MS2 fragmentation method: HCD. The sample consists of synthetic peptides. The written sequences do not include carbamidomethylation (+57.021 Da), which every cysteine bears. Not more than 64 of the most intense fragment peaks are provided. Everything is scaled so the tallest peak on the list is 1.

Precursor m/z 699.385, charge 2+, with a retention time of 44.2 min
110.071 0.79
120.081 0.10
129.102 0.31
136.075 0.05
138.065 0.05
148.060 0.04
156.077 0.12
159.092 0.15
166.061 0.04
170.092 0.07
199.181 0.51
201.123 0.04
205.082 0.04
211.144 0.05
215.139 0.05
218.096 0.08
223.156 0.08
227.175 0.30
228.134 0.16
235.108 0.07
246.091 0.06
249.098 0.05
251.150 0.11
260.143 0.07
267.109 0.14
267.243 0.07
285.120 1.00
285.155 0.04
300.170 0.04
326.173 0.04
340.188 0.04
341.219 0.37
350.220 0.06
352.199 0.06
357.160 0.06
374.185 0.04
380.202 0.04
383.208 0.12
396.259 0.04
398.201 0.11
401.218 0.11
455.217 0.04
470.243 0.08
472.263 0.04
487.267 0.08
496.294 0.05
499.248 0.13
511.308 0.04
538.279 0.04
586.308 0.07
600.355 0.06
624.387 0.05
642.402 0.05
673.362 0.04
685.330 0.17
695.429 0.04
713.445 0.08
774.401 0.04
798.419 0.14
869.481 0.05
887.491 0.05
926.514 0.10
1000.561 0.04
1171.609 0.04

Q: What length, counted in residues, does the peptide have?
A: 11 residues.

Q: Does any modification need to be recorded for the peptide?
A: No, nothing to report.

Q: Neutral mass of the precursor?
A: It is 1396.755 Da, since (m/z − 1.00728) × 2 gives that value.

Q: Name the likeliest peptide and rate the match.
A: LLNMKLWTIHE
Reliability: 99%

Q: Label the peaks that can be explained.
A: {"110.071": "immonium H", "148.060": "y_1+", "159.092": "immonium W", "199.181": "a_2+", "215.139": "internal-TI", "218.096": "internal-NM-CO", "223.156": "internal-IH-CO", "227.175": "b_2+", "228.134": "internal-LN", "246.091": "internal-NM", "251.150": "internal-IH", "260.143": "internal-MK", "267.109": "y_2-H2O+", "285.120": "y_2+", "300.170": "internal-LW", "341.219": "b_3+", "352.199": "internal-TIH", "374.185": "internal-NMK", "383.208": "internal-LWT-H2O", "398.201": "y_3+", "401.218": "internal-LWT", "472.263": "b_4+", "487.267": "internal-LNMK", "499.248": "y_4+", "538.279": "internal-WTIH", "586.308": "y_9++", "600.355": "b_5+", "685.330": "y_5+", "695.429": "b_6-H2O+", "713.445": "b_6+", "798.419": "y_6+", "926.514": "y_7+", "1000.561": "b_8+", "1171.609": "y_9+"}

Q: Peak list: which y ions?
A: y1, y2, y3, y4, y5, y6, y7 and y9.

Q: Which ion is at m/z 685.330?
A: That peak, m/z 685.330, is y_5+: the last 5 residues (WTIHE), charge 1+.